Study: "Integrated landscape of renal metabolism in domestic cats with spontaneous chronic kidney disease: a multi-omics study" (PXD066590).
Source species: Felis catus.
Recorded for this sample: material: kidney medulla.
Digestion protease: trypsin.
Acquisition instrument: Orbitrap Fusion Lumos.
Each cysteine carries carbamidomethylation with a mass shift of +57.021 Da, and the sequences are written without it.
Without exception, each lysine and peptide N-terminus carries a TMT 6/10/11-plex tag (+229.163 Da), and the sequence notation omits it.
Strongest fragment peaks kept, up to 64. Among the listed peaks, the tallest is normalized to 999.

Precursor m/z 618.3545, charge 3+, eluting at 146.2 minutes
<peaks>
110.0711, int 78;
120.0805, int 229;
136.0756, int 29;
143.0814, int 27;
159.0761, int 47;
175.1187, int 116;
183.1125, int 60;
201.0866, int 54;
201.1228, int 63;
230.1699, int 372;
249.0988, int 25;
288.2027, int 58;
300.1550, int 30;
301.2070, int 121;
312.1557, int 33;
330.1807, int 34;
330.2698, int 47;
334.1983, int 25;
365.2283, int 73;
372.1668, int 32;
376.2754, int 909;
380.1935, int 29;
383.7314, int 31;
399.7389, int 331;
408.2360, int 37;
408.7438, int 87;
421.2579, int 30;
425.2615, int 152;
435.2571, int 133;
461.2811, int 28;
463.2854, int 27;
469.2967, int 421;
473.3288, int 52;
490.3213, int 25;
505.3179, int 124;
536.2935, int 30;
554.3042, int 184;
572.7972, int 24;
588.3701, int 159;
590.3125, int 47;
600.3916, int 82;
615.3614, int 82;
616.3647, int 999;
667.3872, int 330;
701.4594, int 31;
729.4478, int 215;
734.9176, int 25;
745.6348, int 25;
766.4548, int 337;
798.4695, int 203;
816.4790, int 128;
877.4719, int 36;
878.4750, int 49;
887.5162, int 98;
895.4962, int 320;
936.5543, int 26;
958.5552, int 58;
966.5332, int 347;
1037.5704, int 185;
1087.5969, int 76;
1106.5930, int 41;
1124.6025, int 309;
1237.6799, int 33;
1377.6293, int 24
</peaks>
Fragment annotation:
mz,ion
110.0711,Imm-H
120.0805,Imm-F
143.0814,internal AA
159.0761,internal SA
175.1187,y(1)
183.1125,internal LS-H2O
201.0866,internal AE
201.1228,internal LS
230.1699,intact tag
288.2027,y(2)
300.1550,internal AEV
301.2070,b(1)
334.1983,y(5)(2+)
380.1935,internal LEH
383.7314,y(6)(2+)
408.2360,y(3)-NH3
425.2615,y(3)
469.2967,b(3)
536.2935,y(4)-H2O
554.3042,y(4)
588.3701,a(4)
616.3647,b(4)
667.3872,y(5)
729.4478,b(5)
766.4548,y(6)
798.4695,b(6)-H2O
816.4790,b(6)
878.4750,y(7)-NH3
887.5162,b(7)
895.4962,y(7)
958.5552,b(8)
966.5332,y(8)
1037.5704,y(9)
1087.5969,b(9)
1106.5930,y(10)-H2O
1124.6025,y(10)
1237.6799,y(11)
Match: APAFLSAAEVLEHLR (0.99)
PTMs: only the fixed ones; Theoretical neutral mass: 1852.0410 Da; Mass error: +0.4 ppm; Share of listed intensity explained: 71%; Bonds covered: 13 of 14; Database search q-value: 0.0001; Source protein: Ketimine reductase mu-crystallin (CRYM, A0ABI7YTM2); Residues: 4-18; Taxon: Felis catus; Neutral mass: 1852.042 Da